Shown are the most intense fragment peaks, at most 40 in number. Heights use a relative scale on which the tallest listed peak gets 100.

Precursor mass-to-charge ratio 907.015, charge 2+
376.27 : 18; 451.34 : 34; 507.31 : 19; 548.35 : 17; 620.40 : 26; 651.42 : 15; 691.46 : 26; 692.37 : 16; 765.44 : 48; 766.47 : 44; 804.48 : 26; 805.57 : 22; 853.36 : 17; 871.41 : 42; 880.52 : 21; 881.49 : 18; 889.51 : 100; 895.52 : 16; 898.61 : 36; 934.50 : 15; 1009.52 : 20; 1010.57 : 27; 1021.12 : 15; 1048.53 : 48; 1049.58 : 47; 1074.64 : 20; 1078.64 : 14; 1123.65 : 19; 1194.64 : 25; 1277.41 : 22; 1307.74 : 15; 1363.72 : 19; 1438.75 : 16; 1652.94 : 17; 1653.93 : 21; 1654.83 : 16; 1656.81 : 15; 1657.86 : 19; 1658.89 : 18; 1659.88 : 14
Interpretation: (tmtpro)-AMLAIEDWQK(tmtpro), probability 0.99
Modifications: a TMTpro tag on the N-terminus and a TMTpro tag on K10 | Elemental formula: C70[13C]14H135N15[15N]4O22S | Theoretical neutral mass: 1812.0101 Da | Matched intensity: 28% | Backbone bonds with an ion: 8 of 9 | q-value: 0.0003 | Taxon: Rattus norvegicus | Stretches of unproven order: W8-Q9
Fragment ions:
| m/z | ion |
|---|---|
| 376.27 | b1 |
| 451.34 | y1 |
| 507.31 | b2 |
| 620.40 | b3 |
| 691.46 | b4 |
| 765.44 | y3 |
| 804.48 | b5 |
| 880.52 | y4 |
| 1009.52 | y5 |
| 1048.53 | b7 |

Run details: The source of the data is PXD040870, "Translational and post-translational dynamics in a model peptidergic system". Organism of origin: Rattus norvegicus. Sample details: strain: Sprague Dawley; material: supraoptic nucleus (neuronal cell bodies); group: treatments mixed within TMT plex: control and 48 h water deprivation; fraction: 12. Peptides were produced with trypsin as the protease. Precursors were fragmented using CID; instrument: Orbitrap Fusion Lumos. Fragment m/z values are accurate only to about 0.5.